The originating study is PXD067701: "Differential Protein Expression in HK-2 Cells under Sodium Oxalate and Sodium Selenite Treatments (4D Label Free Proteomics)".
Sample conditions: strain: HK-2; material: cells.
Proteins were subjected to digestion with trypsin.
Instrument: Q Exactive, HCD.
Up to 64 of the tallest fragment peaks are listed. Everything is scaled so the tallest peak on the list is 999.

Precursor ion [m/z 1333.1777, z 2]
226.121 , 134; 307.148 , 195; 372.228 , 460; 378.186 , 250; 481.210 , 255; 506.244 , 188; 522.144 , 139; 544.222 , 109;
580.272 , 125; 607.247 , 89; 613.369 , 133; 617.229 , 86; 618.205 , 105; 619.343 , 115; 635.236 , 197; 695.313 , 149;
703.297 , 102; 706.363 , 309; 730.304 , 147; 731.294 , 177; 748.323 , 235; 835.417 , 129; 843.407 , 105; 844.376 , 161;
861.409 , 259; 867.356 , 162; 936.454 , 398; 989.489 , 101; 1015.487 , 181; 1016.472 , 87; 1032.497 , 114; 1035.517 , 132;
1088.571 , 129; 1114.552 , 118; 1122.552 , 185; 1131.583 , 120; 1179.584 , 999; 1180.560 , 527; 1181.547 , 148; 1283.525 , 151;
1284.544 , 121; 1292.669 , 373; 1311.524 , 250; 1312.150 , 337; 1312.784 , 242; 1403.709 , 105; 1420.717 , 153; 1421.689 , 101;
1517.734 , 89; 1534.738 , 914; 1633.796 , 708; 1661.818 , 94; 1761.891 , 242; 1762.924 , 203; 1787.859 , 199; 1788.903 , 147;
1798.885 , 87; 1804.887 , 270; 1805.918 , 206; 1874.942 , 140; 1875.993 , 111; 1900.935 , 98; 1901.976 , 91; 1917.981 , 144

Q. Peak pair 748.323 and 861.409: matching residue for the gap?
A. Measured gap 113.086 versus residue mass 113.084: a match to leucine or isoleucine (L/I).

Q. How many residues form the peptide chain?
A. 23 residues.

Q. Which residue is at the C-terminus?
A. It is lysine (K).

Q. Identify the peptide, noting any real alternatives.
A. SC[Carbamidomethyl]NC[Carbamidomethyl]LLLK[Carbamyl]VNQIGSVTESLQAC[Carbamidomethyl]K
Confidence: fairly confident

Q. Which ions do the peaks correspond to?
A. y2+ = 307.148, y3+ = 378.186, y4+ = 506.244, y6+ = 706.363, y7+ = 835.417, y8+ = 936.454, y9+ = 1035.517, y10+ = 1122.552, y11+ = 1179.584, y12+ = 1292.669, y13+ = 1420.717, y14+ = 1534.738, y15+ = 1633.796, y16+ = 1804.887, y17+ = 1917.981, b4+ = 522.144, b5+ = 635.236, b6+ = 748.323, b7+ = 861.409, b8+ = 1032.497, b9+ = 1131.583, y13-NH3+ = 1403.709, y14-NH3+ = 1517.734, b5-H2O+ = 617.229, b5-NH3+ = 618.205, b6-H2O+ = 730.304, b6-NH3+ = 731.294, b7-H2O+ = 843.407, b7-NH3+ = 844.376, b8-NH3+ = 1015.487, b9-NH3+ = 1114.552

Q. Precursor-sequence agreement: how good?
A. +14.1 ppm, based on a calculated m/z of 1333.1589.

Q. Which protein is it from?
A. Alpha-enolase (ENO1, P06733), residues 336 to 358.

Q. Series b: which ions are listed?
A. b4, b5, b6, b7, b8 and b9.

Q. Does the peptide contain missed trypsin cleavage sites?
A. None present.